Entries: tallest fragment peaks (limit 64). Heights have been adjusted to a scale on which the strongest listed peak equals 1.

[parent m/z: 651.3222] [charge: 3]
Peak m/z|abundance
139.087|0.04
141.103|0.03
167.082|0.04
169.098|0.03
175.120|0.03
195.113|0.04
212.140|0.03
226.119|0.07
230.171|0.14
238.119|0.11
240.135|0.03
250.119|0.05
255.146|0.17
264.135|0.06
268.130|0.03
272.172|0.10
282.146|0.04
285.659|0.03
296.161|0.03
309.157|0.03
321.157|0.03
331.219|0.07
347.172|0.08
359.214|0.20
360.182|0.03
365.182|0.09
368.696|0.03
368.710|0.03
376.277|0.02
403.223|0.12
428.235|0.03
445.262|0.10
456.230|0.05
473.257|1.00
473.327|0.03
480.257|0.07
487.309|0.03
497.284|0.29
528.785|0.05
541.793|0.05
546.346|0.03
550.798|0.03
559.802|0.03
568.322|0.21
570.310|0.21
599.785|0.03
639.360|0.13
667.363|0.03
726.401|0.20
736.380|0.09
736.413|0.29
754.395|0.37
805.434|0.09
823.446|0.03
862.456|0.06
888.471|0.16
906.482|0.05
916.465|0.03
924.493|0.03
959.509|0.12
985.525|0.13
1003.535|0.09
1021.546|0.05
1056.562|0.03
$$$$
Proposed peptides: {"(+229.16)-ENPPSPPTS(+79.97)PAAPQPR": 0.50, "(+229.16)-ENPPS(+79.97)PPTSPAAPQPR": 0.40, "(+229.16)-ENPPSPPT(+79.97)SPAAPQPR": 0.05}
The peaks do not settle the modification site.
Protein match: Swi5-dependent recombination DNA repair protein 1 homolog (Sfr1, Q8BP27) | Taxon: Mus musculus
Assignments for the first candidate:
  141.103 int(PA-CO)
  169.098 int(PA)
  175.120 y1
  195.113 int(PP)
  226.119 int(PQ)
  230.171 cleaved tag
  240.135 int(PAA)
  255.146 y2-NH3
  264.135 int(PPS-H2O)
  272.172 y2
  282.146 int(PPS)
  296.161 int(PPT)
  309.157 int(NPP)
  331.219 a1
  359.214 b1
  368.710 y7++
  403.223 y8-H3PO4++
  445.262 a2
  456.230 b2-NH3
  473.257 b2
  480.257 y4-NH3
  497.284 y4
  550.798 y11-H3PO4++
  568.322 y5
  570.310 b3
  599.785 y11++
  639.360 y6
  667.363 b4
  726.401 a5
  736.380 b5-H2O
  736.413 y7
  754.395 b5
  805.434 y8-H3PO4
  906.482 y9-H3PO4
  1003.535 y10-H3PO4

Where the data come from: Sample species: Mus musculus. Sample conditions: strain: C57BL/6J; material: pancreatic islets.